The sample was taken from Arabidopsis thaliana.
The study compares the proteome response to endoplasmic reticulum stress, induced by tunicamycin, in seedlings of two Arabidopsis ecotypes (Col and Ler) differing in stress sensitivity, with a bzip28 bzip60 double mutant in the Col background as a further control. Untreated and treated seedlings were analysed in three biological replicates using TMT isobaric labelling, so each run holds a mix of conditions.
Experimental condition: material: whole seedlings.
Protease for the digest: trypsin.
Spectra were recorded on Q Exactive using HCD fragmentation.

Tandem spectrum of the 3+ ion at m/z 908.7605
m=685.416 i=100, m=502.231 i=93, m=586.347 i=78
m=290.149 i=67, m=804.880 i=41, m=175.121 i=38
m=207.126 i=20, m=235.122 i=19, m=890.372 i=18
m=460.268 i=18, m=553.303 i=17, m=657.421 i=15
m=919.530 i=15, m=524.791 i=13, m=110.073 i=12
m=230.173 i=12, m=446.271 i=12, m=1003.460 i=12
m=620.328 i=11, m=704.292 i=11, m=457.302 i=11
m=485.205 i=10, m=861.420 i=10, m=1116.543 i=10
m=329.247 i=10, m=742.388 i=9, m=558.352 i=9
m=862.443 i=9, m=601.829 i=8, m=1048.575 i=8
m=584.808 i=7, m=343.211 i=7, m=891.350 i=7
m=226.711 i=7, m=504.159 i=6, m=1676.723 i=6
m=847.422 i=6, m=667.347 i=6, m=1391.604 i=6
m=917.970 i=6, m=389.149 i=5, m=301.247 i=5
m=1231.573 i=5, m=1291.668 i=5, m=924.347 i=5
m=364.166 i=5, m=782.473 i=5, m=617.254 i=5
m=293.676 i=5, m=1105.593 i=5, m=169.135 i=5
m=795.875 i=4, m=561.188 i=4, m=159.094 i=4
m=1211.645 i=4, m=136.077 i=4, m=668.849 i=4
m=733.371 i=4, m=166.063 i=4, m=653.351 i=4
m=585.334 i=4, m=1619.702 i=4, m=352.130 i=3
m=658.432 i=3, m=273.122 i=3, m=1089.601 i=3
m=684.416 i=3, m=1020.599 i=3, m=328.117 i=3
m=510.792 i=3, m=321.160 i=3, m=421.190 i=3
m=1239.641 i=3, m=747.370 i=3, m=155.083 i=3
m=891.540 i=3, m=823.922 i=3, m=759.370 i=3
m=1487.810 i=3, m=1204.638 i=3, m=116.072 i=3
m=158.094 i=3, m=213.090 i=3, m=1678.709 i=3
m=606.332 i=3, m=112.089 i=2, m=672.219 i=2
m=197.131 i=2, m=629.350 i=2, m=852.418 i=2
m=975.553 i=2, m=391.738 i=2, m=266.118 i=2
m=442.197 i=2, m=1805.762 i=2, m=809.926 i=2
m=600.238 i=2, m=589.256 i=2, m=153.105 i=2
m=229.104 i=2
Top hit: [TMT6plex]-VQEVPHEGPMC[Carbamidomethyl]DLLWSDPDDR
ID confidence: highly likely
Modified residues: a TMT 6/10/11-plex tag on the N-terminus and carbamidomethylation on C11
Molecular formula: C114[13C]4H179N30[15N]O39S2
Calculated monoisotopic mass: 2723.2522 Da
Precursor mass error: +2.7 ppm
Intensity explained: 80%
Bonds covered: 18 of 20
Neutral mass: 2723.260 Da
Assigned peaks: {"y1 +R": 175.121, "y2 +D": 290.149, "y4 +PD": 502.231, "y5 +D": 617.254, "y6 +S": 704.292, "y7 +W": 890.372, "y8 +L": 1003.460, "y9 +L": 1116.543, "y10 +D": 1231.573, "y11 +C[Carbamidomethyl]": 1391.604, "y13 +PM": 1619.702, "y14 +G": 1676.723, "y15 +E": 1805.762, "b2 +[TMT6plex]-VQ": 457.302, "b3 +E": 586.347, "b4 +V": 685.416, "b5 +P": 782.473, "b6 +H": 919.530, "b6 2+": 460.268, "b7 +E": 1048.575, "b7 2+": 524.791, "b8 +G": 1105.593, "b8 2+": 553.303, "b9 2+ +P": 601.829, "b10 2+ +M": 667.347, "b11 2+ +C[Carbamidomethyl]": 747.370, "b12 2+ +D": 804.880, "b13 2+ +L": 861.420, "b14 2+ +L": 917.970, "y1-NH3": 158.094, "y2-NH3": 273.122, "y4-NH3": 485.205, "y5-NH3": 600.238, "b12-H2O 2+": 795.875, "b13-H2O 2+": 852.418, "a1": 301.247, "a3": 558.352, "a4": 657.421, "a6": 891.540, "internal-GP": 155.083, "internal-VP-CO": 169.135, "internal-VP": 197.131, "internal-PH-CO": 207.126, "internal-DP": 213.090, "internal-PM": 229.104, "internal-PH": 235.122, "internal-DPD": 328.117, "internal-PHE": 364.166, "internal-C[Carbamidomethyl]DL": 389.149, "internal-PHEG": 421.190, "internal-PMC[Carbamidomethyl]D": 504.159, "H immonium": 110.073, "R-NH3 immonium": 112.089, "W immonium": 159.094, "cleaved tag": 230.173, "a4 isotope": 658.432}